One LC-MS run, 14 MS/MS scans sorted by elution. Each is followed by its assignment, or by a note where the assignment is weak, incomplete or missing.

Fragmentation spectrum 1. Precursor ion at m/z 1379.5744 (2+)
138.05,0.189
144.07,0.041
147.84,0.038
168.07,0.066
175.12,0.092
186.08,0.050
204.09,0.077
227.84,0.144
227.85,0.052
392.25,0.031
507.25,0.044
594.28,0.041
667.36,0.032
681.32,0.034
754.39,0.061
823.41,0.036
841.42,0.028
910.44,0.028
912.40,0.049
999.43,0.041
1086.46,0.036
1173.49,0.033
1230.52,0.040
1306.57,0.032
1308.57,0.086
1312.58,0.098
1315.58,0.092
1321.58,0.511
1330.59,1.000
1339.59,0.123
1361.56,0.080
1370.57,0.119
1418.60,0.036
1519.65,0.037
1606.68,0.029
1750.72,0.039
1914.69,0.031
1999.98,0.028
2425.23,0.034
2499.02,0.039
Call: [+304.2071]-SSSTSSS[+79.9663]GSSTSTGSSSGSSSSSASSR
Estimated probability: 0.90
Mods: a TMTpro tag on the N-terminus and phosphorylation on S7 | Matched intensity: 51% | Bonds covered: 17 of 26 | Source protein: RNA-binding protein with serine-rich domain 1 (RNPS1, Q15287) | Measured neutral mass: 2757.134 Da
Matched peaks: 175.12: y1; 392.25: b1; 507.25: y5; 594.28: y6; 667.36: b4; 681.32: y7; 754.39: b5; 823.41: b6-H2O; 841.42: b6; 910.44: b7-H3PO4; 912.40: y10; 999.43: y11; 1086.46: y12; 1173.49: y13; 1230.52: y14; 1330.59: prec-H3PO4++; 1370.57: prec-H2O++; 1418.60: y16; 1519.65: y17; 1606.68: y18; 1750.72: y20

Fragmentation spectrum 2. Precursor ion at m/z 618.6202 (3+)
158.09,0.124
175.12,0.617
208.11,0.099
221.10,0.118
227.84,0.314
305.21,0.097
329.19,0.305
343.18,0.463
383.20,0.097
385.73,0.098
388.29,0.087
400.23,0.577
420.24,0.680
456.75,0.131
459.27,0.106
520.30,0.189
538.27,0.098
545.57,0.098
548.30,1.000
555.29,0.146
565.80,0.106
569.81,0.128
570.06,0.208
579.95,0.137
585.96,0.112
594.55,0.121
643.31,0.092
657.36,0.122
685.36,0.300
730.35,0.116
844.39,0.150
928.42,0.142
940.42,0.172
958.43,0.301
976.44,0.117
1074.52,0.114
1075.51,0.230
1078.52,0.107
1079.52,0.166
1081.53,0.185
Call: [+304.2071]-DQHLNNSSSS[+79.9663]PQR
Estimated probability: 0.80
Close rivals: [+304.2071]-DQHLNNSSS[+79.9663]SPQR (prob. 0.10); [+304.2071]-DQHLNNSS[+79.9663]SSPQR (prob. 0.10)
Positional isomers that this scan does not fully resolve.
Source protein: Pericentriolar material 1 protein (PCM1, Q15154) | Measured neutral mass: 1852.839 Da
Matched peaks (first sequence): 158.09: y1-NH3; 175.12: y1; 305.21: tag ion; 343.18: b3++; 383.20: y3-NH3; 400.23: y3; 420.24: b1; 456.75: b5++; 520.30: a2; 548.30: b2; 585.96: prec-H3PO4+++; 643.31: y6-H3PO4; 657.36: a3; 685.36: b3; 730.35: y7-H3PO4; 844.39: y8-H3PO4; 958.43: y9-H3PO4

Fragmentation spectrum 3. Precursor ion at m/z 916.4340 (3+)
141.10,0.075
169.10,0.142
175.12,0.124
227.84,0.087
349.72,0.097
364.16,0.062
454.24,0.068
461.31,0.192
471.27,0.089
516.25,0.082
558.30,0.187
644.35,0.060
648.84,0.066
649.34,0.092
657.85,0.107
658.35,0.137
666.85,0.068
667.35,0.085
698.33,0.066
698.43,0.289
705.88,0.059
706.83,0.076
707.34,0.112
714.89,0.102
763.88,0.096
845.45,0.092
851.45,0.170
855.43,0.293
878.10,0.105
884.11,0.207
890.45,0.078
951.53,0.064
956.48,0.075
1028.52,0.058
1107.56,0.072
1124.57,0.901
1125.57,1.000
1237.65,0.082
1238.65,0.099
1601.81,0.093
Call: [+304.2071]-RPAS[+79.9663]PSS[+79.9663]PEHLPATPAESPAQR
Estimated probability: 0.60
Close rivals: [+304.2071]-RPAS[+79.9663]PS[+79.9663]SPEHLPATPAESPAQR (prob. 0.30)
Positional isomers that this scan does not fully resolve.
Source protein: Sin3 histone deacetylase corepressor complex component SDS3 (SUDS3, Q9H7L9) | Measured neutral mass: 2746.280 Da
Matched peaks (first sequence): 141.10: int. PA-CO; 169.10: int. PA; 175.12: y1; 349.72: b4-H3PO4++; 364.16: int. PEH; 454.24: y4-NH3; 461.31: b1; 471.27: y4; 558.30: y5; 698.43: b4-H3PO4; 706.83: b10-H3PO4++; 707.34: b10-H3PO4++ 13C; 855.43: y8; 956.48: y9; 1124.57: y11; 1125.57: y11 13C; 1237.65: y12; 1238.65: y12 13C

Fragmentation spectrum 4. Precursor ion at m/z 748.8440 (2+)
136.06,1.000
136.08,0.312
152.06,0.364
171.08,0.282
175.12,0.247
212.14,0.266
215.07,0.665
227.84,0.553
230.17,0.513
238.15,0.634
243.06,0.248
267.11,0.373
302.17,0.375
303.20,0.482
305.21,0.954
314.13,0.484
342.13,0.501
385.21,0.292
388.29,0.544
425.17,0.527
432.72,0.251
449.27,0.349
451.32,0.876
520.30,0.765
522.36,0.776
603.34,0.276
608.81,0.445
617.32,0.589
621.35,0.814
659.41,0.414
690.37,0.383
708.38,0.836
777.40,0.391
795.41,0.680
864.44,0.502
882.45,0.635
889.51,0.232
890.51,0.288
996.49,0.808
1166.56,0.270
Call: [+304.2071]-GSATSSSNTS[+79.9663]LT
Estimated probability: 0.85
Close rivals: [+304.2071]-GSATSSSNT[+79.9663]SLT (prob. 0.10)
Positional isomers that this scan does not fully resolve.
Mods: a TMTpro tag on the N-terminus and phosphorylation on S10 | Matched intensity: 40% | Bonds covered: 7 of 11 | Source protein: Fibronectin type III and SPRY domain-containing protein 1 (FSD1, Q9BTV5) | Measured neutral mass: 1495.673 Da
Matched peaks (first sequence): 302.17: y3-H3PO4; 305.21: tag ion; 449.27: b2; 520.30: b3; 603.34: b4-H2O; 621.35: b4; 690.37: b5-H2O; 708.38: b5; 777.40: b6-H2O; 795.41: b6; 864.44: b7-H2O; 882.45: b7; 996.49: b8; 1166.56: b10-H3PO4

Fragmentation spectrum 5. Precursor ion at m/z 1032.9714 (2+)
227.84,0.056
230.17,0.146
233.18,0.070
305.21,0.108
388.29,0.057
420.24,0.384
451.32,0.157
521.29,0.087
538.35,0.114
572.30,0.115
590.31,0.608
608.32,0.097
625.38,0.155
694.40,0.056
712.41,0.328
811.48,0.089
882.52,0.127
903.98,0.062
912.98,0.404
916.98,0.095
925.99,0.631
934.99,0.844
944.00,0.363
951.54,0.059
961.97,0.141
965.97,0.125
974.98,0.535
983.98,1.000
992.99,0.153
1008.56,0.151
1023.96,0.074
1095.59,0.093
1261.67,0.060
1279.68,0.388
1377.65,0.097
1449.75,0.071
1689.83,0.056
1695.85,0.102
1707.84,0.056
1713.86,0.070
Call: [+304.2071]-DTS[+79.9663]PSSGS[+79.9663]AVSSSK[+304.2071]
Estimated probability: 0.90
Close rivals: [+304.2071]-DTSPS[+79.9663]SGS[+79.9663]AVSSSK[+304.2071] (prob. 0.05)
Positional isomers that this scan does not fully resolve.
Mods: a TMTpro tag on the N-terminus, phosphorylation on S3, phosphorylation on S8 and a TMTpro tag on K14 | Matched intensity: 49% | Bonds covered: 9 of 13 | Source protein: Periphilin-1 (PPHLN1, Q8NEY8) | Measured neutral mass: 2063.928 Da
Matched peaks (first sequence): 305.21: tag ion; 420.24: b1; 451.32: y1; 521.29: b2; 538.35: y2; 590.31: b3-H3PO4; 625.38: y3; 694.40: y4-H2O; 712.41: y4; 811.48: y5; 882.52: y6; 951.54: y7-H3PO4; 983.98: prec-H3PO4++; 1008.56: y8-H3PO4; 1023.96: prec-H2O++; 1095.59: y9-H3PO4; 1279.68: y11-H3PO4; 1377.65: y11

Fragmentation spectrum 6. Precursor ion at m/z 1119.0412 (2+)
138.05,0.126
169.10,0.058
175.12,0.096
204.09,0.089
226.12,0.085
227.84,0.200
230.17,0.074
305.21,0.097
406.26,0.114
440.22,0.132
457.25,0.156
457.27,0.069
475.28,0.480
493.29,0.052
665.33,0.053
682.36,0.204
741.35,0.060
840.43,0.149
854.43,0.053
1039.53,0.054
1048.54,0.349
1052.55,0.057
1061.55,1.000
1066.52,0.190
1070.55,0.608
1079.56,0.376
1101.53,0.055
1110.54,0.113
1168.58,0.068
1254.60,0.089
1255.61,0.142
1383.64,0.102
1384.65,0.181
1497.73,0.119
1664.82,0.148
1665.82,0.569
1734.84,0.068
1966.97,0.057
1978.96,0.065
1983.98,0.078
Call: [+304.2071]-TS[+79.9663]PAIESTPEGTPQPAGGR
Estimated probability: 0.99
Mods: a TMTpro tag on the N-terminus and phosphorylation on S2 | Matched intensity: 34% | Bonds covered: 10 of 18 | Source protein: Inositol polyphosphate multikinase (IPMK, Q8NFU5) | Measured neutral mass: 2236.068 Da
Matched peaks: 175.12: y1; 226.12: int. PAG; 305.21: tag ion; 406.26: b1; 440.22: y5-NH3; 457.25: y5; 475.28: b2-H3PO4; 665.33: y7-NH3; 682.36: y7; 741.35: b4; 840.43: y9; 854.43: b5; 1066.52: y11; 1110.54: prec-NH3++; 1254.60: y13; 1383.64: y14; 1664.82: y17

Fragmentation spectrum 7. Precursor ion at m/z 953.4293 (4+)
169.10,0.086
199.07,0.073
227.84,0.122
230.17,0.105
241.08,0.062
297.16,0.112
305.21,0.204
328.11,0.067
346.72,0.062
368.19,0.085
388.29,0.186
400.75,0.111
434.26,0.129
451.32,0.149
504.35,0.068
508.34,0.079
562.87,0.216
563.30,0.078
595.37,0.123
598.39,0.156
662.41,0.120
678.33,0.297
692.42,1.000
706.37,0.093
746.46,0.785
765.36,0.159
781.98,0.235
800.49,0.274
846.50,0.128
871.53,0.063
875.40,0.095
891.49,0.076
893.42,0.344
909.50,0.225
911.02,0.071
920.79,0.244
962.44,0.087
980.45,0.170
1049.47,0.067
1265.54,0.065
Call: [+304.2071]-EEDSQSSS[+79.9663]EES[+79.9663]DSEEEAPAQAK[+304.2071]PSGK[+304.2071]
Estimated probability: 0.25
Close rivals: [+304.2071]-EEDSQSS[+79.9663]SEES[+79.9663]DSEEEAPAQAK[+304.2071]PSGK[+304.2071] (prob. 0.20); [+304.2071]-EEDSQSSS[+79.9663]EESDS[+79.9663]EEEAPAQAK[+304.2071]PSGK[+304.2071] (prob. 0.20); [+304.2071]-EEDSQSS[+79.9663]SEESDS[+79.9663]EEEAPAQAK[+304.2071]PSGK[+304.2071] (prob. 0.15); something unlisted (prob. 0.20)
Positional isomers that this scan does not fully resolve.
Measured neutral mass: 3809.688 Da
Matched peaks (first sequence): 169.10: int. AP; 297.16: int. PAQ; 305.21: tag ion; 346.72: y4++; 368.19: int. APAQ; 434.26: b1; 451.32: y1; 504.35: int. AK[+304.2071]; 508.34: y2; 562.87: y5++; 563.30: b2; 595.37: y3; 598.39: y6++; 662.41: y7++; 678.33: b3; 692.42: y4; 746.46: y9++; 765.36: b4; 781.98: y10++; 800.49: int. PAQAK[+304.2071]; 846.50: y11++; 875.40: b5-H2O; 893.42: b5; 911.02: y12++; 962.44: b6-H2O; 980.45: b6; 1049.47: b7-H2O; 1265.54: b9-H3PO4

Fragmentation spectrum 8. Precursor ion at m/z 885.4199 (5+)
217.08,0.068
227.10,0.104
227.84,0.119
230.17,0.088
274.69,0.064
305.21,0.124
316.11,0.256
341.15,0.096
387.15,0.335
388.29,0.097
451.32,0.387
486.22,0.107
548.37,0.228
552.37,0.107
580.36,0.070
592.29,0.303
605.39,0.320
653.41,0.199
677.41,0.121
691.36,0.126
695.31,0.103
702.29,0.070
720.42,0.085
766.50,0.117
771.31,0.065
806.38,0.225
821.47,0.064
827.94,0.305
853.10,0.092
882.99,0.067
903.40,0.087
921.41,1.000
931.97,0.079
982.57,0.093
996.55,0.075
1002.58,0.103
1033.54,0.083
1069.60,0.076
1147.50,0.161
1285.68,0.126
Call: [+304.2071]-GDDVDDPENQNSALADTDASGGLTK[+304.2071]ES[+79.9663]PDTNGPK[+304.2071]
Estimated probability: 0.30
Close rivals: [+304.2071]-GDDVDDPENQNSALADTDASGGLTK[+304.2071]ESPDT[+79.9663]NGPK[+304.2071] (prob. 0.05); [+304.2071]-GDDVDDPENQNS[+79.9663]ALADTDASGGLTK[+304.2071]ESPDTNGPK[+304.2071] (prob. 0.05); [+304.2071]-GDDVDDPENQNSALADTDAS[+79.9663]GGLTK[+304.2071]ESPDTNGPK[+304.2071] (prob. 0.05); something unlisted (prob. 0.55)
Positional isomers that this scan does not fully resolve.
Measured neutral mass: 4422.063 Da
Matched peaks (first sequence): 217.08: int. DT; 227.10: int. PE; 274.69: y2++; 305.21: tag ion; 341.15: int. PEN; 451.32: y1; 548.37: y2; 592.29: b3; 605.39: y3; 691.36: b4; 806.38: b5; 903.40: b6-H2O; 921.41: b6; 1147.50: b8

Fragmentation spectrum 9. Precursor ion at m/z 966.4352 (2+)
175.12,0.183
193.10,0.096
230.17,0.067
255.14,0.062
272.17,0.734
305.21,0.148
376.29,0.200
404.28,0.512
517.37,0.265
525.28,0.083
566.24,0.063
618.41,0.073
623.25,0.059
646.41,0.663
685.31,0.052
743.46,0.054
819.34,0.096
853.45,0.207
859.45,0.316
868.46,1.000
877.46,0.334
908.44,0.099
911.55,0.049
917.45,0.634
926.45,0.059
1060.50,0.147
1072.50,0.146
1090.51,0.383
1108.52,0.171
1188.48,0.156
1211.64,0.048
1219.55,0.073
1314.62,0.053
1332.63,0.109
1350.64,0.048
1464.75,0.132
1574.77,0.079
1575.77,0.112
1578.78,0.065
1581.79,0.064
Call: [+304.2071]-VIEPPAAS[+79.9663]C[+57.0215]PSS[+79.9663]PR
Estimated probability: 0.90
Close rivals: [+304.2071]-VIEPPAAS[+79.9663]C[+57.0215]PS[+79.9663]SPR (prob. 0.05)
Positional isomers that this scan does not fully resolve.
Mods: a TMTpro tag on the N-terminus, phosphorylation on S8, carbamidomethylation on C9 and phosphorylation on S12 | Matched intensity: 50% | Bonds covered: 8 of 13 | Source protein: Ral guanine nucleotide dissociation stimulator-like 3 (RGL3, Q3MIN7) | Measured neutral mass: 1930.856 Da
Matched peaks (first sequence): 175.12: y1; 255.14: y2-NH3; 272.17: y2; 305.21: tag ion; 376.29: a1; 404.28: b1; 517.37: b2; 525.28: y5-H3PO4; 618.41: a3; 623.25: y5; 646.41: b3; 685.31: y6-H3PO4; 743.46: b4; 911.55: b6; 917.45: prec-H3PO4++; 1188.48: y11-H3PO4; 1211.64: b9-H3PO4

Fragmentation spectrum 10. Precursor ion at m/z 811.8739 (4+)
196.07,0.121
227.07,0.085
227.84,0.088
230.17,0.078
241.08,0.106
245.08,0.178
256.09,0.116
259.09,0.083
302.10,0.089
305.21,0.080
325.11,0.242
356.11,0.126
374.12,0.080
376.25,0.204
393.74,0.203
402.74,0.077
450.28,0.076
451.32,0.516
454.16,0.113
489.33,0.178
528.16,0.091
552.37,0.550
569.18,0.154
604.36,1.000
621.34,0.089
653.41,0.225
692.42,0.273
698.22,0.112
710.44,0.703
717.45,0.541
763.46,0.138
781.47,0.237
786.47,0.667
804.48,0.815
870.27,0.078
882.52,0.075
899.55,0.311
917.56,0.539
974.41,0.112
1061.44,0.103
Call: [+304.2071]-ALDISLSS[+79.9663]GEEDEGDEEDSTAGTTK[+304.2071]
Estimated probability: 0.50
Close rivals: [+304.2071]-ALDISLS[+79.9663]SGEEDEGDEEDSTAGTTK[+304.2071] (prob. 0.30); [+304.2071]-ALDISLSSGEEDEGDEEDS[+79.9663]TAGTTK[+304.2071] (prob. 0.15)
Positional isomers that this scan does not fully resolve.
Source protein: pre-rRNA 2'-O-ribose RNA methyltransferase FTSJ3 (FTSJ3, Q8IY81) | Measured neutral mass: 3243.466 Da
Matched peaks (first sequence): 227.07: int. ED-H2O; 241.08: int. EE-H2O; 245.08: int. ED; 259.09: int. EE; 302.10: int. DEG; 305.21: tag ion; 356.11: int. EED-H2O; 374.12: int. EED; 376.25: b1; 451.32: y1; 489.33: b2; 552.37: y2; 604.36: b3; 653.41: y3; 692.42: y4-H2O; 710.44: y4; 717.45: b4; 763.46: y5-H2O; 781.47: y5; 786.47: b5-H2O; 804.48: b5; 882.52: y6; 899.55: b6-H2O; 917.56: b6

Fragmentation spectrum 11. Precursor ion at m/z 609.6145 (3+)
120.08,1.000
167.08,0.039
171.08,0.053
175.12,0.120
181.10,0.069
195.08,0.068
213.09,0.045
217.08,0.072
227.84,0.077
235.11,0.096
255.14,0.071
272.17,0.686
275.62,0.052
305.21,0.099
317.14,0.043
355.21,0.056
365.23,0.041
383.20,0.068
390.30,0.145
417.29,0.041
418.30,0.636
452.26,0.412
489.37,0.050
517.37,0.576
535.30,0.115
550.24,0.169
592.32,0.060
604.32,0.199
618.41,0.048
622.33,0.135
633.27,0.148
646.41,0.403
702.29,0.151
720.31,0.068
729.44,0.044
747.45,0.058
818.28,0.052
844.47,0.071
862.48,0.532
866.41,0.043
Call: [+304.2071]-LVETDFST[+79.9663]PT[+79.9663]PR
Estimated probability: 0.98
Mods: a TMTpro tag on the N-terminus, phosphorylation on T8 and phosphorylation on T10 | Matched intensity: 83% | Bonds covered: 9 of 11 | Source protein: Mis18-binding protein 1 (MIS18BP1, Q6P0N0) | Measured neutral mass: 1825.822 Da
Matched peaks: 120.08: F immonium; 175.12: y1; 217.08: int. TD; 235.11: int. FS; 255.14: y2-NH3; 272.17: y2; 275.62: y4++; 305.21: tag ion; 317.14: y5-H3PO4++; 355.21: y3-H3PO4; 390.30: a1; 418.30: b1; 452.26: y4-H3PO4; 489.37: a2; 517.37: b2; 550.24: y4; 618.41: a3; 633.27: y5-H3PO4; 646.41: b3; 720.31: y6-H3PO4; 729.44: b4-H2O; 747.45: b4; 818.28: y6; 844.47: b5-H2O; 862.48: b5

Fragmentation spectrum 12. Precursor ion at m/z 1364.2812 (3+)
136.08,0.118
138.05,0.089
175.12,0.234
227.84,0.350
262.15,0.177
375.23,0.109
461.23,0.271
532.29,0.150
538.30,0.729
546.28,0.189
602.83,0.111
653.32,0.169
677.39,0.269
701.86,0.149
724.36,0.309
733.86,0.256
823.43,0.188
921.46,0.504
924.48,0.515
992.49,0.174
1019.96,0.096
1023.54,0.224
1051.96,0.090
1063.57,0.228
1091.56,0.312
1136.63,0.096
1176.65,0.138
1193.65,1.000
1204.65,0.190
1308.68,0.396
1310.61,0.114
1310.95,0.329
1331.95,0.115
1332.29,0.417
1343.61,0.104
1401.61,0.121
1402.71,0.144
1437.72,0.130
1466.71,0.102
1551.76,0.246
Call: [+304.2071]-RTDEDAVLM[+15.9949]DGM[+15.9949]TESDTAS[+79.9663]VNENGLVTVADYISR
Estimated probability: 0.60
Close rivals: [+304.2071]-RTDEDAVLM[+15.9949]DGM[+15.9949]TESDT[+79.9663]ASVNENGLVTVADYISR (prob. 0.25); [+304.2071]-RTDEDAVLM[+15.9949]DGM[+15.9949]TES[+79.9663]DTASVNENGLVTVADYISR (prob. 0.05)
Positional isomers that this scan does not fully resolve.
Source protein: RNA-binding protein FXR1 (FXR1, P51114) | Measured neutral mass: 4089.822 Da
Matched peaks (first sequence): 136.08: Y immonium; 175.12: y1; 262.15: y2; 375.23: y3; 461.23: b5++; 538.30: y4; 546.28: b7++; 602.83: b8++; 653.32: y5; 677.39: b3; 724.36: y6; 733.86: b10++; 823.43: y7; 921.46: b5; 924.48: y8; 992.49: b6; 1023.54: y9; 1051.96: b16++; 1063.57: a7; 1091.56: b7; 1136.63: y10; 1176.65: a8; 1193.65: y11; 1204.65: b8; 1402.71: b10-CH4SO; 1466.71: b10

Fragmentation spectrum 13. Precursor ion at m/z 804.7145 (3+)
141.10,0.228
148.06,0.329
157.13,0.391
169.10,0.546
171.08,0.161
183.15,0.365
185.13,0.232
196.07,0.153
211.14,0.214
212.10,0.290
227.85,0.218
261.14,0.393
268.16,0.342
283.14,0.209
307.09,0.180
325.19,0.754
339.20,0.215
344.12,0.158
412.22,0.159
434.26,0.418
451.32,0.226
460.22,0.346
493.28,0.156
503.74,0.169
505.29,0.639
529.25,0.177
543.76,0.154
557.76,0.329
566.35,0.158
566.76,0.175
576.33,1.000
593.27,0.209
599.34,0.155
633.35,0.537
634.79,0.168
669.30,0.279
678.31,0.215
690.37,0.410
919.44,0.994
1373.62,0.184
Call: [+304.2071]-EAAGGNDSS[+79.9663]GATSPINPAVALE
Estimated probability: 0.70
Close rivals: [+304.2071]-EAAGGNDSSGATS[+79.9663]PINPAVALE (prob. 0.10); [+304.2071]-EAAGGNDS[+79.9663]SGATSPINPAVALE (prob. 0.05)
Positional isomers that this scan does not fully resolve.
Source protein: Neural cell adhesion molecule L1 (L1CAM, P32004) | Measured neutral mass: 2411.122 Da
Matched peaks (first sequence): 148.06: y1; 261.14: y2; 268.16: int. PAV; 283.14: int. NPA; 325.19: int. PIN; 339.20: int. PAVA; 344.12: int. GGND; 412.22: int. SPIN; 434.26: b1; 493.28: int. PINPA; 505.29: b2; 576.33: b3; 599.34: y6; 633.35: b4; 690.37: b5; 919.44: b7

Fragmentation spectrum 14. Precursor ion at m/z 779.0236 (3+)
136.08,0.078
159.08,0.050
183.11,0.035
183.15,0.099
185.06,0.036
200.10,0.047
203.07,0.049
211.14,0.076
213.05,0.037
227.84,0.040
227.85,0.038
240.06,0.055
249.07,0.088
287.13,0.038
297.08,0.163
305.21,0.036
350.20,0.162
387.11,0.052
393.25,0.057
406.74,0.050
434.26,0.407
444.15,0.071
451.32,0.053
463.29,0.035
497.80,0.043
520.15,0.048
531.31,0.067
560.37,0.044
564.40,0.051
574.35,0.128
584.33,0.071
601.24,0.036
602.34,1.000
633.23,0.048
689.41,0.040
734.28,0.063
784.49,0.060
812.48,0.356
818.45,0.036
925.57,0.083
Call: [+304.2071]-EPAPLLSAQYETLS[+79.9663]DSDD
Estimated probability: 0.35
Close rivals: [+304.2071]-EPAPLLS[+79.9663]AQYETLSDSDD (prob. 0.35); [+304.2071]-EPAPLLSAQYETLSDS[+79.9663]DD (prob. 0.25)
Positional isomers that this scan does not fully resolve.
Source protein: Nuclear receptor corepressor 1 (NCOR1, O75376) | Measured neutral mass: 2334.049 Da
Matched peaks (first sequence): 136.08: Y immonium; 159.08: int. SA; 183.15: int. PL-CO; 185.06: int. DS-H2O; 200.10: int. AQ; 203.07: int. DS; 211.14: int. PL; 249.07: y2; 287.13: int. SAQ; 305.21: tag ion; 434.26: b1; 520.15: y5-H3PO4; 531.31: b2; 574.35: a3; 584.33: b3-H2O; 602.34: b3; 633.23: y6-H3PO4; 734.28: y7-H3PO4; 784.49: a5; 812.48: b5; 925.57: b6

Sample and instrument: Sample species: Homo sapiens. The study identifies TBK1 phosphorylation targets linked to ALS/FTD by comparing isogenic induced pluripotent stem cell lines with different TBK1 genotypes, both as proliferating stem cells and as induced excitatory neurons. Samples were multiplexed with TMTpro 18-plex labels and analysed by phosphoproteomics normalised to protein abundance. The sample: method: TMTpro 18-plex, Orbitrap HCD MS2. Digest: trypsin. MS2 fragmentation method: HCD.